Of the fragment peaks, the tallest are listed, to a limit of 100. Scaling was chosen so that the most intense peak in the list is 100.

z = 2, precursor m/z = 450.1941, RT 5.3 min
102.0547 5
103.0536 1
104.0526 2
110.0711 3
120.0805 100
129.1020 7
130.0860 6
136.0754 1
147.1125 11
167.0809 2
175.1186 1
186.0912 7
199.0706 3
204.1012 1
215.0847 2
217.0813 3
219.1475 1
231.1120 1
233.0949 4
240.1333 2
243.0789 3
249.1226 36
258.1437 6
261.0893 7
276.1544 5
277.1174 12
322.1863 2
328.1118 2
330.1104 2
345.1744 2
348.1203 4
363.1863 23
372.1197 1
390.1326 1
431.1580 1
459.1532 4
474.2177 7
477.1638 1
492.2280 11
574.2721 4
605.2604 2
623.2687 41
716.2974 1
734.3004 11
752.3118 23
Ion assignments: y1 at 147.1125; y2 at 276.1544; y3 at 363.1863; y4 at 492.2280; y5 at 623.2687; y6 at 752.3118; b2 at 277.1174; y1-H2O at 129.1020; y1-NH3 at 130.0860; y2-H2O at 258.1437; y3-H2O at 345.1744; y4-H2O at 474.2177; y5-H2O at 605.2604; y6-H2O at 734.3004; a2 at 249.1226; int(ES-H2O) at 199.0706; int(ES) at 217.0813; int(EM-CO) at 233.0949; int(EM-H2O) at 243.0789; int(EM) at 261.0893; int(MES-H2O) at 330.1104; int(MES) at 348.1203; int(EME-H2O) at 372.1197; int(EME) at 390.1326; int(EMES) at 477.1638; immonium E at 102.0547; immonium M at 104.0526; immonium F at 120.0805
Proposed peptide: FEMESEK 0.99
Precursor mass error: -0.7 ppm
Cleavages seen: 6 of 6
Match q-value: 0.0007
Precursor neutral mass: 898.374 Da

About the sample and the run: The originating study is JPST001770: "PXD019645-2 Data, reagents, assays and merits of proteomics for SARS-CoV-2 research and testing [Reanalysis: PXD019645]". enzyme=trypsin. Note that the instrument was Orbitrap Fusion Lumos.